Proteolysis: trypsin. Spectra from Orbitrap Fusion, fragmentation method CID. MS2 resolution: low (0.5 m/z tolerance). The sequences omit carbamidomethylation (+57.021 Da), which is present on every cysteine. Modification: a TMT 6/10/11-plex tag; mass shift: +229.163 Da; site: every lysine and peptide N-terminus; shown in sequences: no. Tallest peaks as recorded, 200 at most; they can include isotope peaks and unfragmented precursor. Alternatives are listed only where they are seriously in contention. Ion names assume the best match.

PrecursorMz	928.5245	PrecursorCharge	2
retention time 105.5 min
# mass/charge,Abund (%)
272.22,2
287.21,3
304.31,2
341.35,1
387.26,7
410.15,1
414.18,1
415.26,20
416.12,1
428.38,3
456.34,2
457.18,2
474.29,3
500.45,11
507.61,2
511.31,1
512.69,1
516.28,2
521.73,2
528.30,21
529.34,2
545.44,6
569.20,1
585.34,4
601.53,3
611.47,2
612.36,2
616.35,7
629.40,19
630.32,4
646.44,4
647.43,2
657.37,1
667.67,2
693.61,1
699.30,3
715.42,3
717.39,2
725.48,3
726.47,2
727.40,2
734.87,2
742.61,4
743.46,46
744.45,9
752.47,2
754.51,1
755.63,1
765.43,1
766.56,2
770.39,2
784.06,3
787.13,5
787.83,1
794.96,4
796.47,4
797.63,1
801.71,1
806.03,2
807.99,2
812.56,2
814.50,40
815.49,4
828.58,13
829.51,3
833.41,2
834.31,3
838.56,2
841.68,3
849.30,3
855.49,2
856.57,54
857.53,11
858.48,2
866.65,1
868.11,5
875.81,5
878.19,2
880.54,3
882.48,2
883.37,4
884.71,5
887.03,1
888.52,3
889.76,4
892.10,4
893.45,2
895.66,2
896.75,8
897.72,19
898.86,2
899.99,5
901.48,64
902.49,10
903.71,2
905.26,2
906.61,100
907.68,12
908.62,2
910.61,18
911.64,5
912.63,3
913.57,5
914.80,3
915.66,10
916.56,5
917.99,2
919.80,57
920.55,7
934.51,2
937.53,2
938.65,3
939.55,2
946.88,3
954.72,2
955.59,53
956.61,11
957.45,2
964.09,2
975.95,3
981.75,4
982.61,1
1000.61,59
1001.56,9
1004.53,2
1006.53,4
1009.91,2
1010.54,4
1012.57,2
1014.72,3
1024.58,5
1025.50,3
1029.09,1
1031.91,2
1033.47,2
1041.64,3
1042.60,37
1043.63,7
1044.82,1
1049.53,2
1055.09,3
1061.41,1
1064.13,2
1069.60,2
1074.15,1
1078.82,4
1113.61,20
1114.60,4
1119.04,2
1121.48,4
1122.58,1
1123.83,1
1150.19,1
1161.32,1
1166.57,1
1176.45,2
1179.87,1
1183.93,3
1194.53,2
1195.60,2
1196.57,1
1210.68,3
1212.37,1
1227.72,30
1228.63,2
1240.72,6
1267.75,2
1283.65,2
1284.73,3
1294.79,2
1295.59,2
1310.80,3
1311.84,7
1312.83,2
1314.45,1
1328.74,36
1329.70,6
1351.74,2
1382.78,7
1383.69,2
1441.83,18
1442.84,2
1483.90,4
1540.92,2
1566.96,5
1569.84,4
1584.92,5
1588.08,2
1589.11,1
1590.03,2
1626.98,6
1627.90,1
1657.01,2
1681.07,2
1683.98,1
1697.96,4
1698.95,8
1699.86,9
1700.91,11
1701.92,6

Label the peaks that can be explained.
y4+ at 474.29; y5+ +A at 545.44; y6+ +A at 616.35; y7+ +T at 717.39; y8+ +P at 814.50; y9+ +S at 901.48; y10+ +V at 1000.61; y11+ +I at 1113.61; y12+ +N at 1227.72; y13+ +T at 1328.74; y14+ +L at 1441.83; y15+ +Q at 1569.84; b1+ +G at 287.21; b2+ +Q at 415.26; b3+ +L at 528.30; b4+ +T at 629.40; b5+ +N at 743.46; b6+ +I at 856.57; b7+ +V at 955.59; b8+ +S at 1042.60; b10+ +PT at 1240.72; b11+ +A at 1311.84; b12+ +A at 1382.78; b13+ +T at 1483.90; b14+ +T at 1584.92; y4-H2O+ at 456.34; y8-H2O+ at 796.47; y12-NH3+ at 1210.68; y13-H2O+ at 1310.80; b5-H2O+ at 725.48; b7-NH3+ at 938.65; b8-H2O+ at 1024.58; b14-H2O+ at 1566.96; a2+ at 387.26; a3+ at 500.45; a5+ at 715.42; a6+ at 828.58; precursor-H2O++ at 919.80; b2+ 13C at 416.12; b3+ 13C at 529.34; b4+ 13C at 630.32; b5+ 13C at 744.45; y8-H2O+ 13C at 797.63; y8+ 13C at 815.49; b6+ 13C at 857.53; y9+ 13C at 902.49; b7-NH3+ 13C at 939.55; b7+ 13C at 956.61; y10+ 13C at 1001.56; b8+ 13C at 1043.63; y11+ 13C at 1114.60; y12+ 13C at 1228.63; b11+ 13C at 1312.83; y13+ 13C at 1329.70; b12+ 13C at 1383.69; y14+ 13C at 1442.84

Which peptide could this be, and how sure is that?
1. GQLTNIVSPTAATTPR (99%)

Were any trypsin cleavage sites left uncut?
No missed cleavages.

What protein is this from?
Neuron navigator 1 (NAV1, Q8NEY1), residues 993 to 1008.

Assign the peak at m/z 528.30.
m/z 528.30 is identified as b3+, representing the first 3 residues (GQL), charge 1+.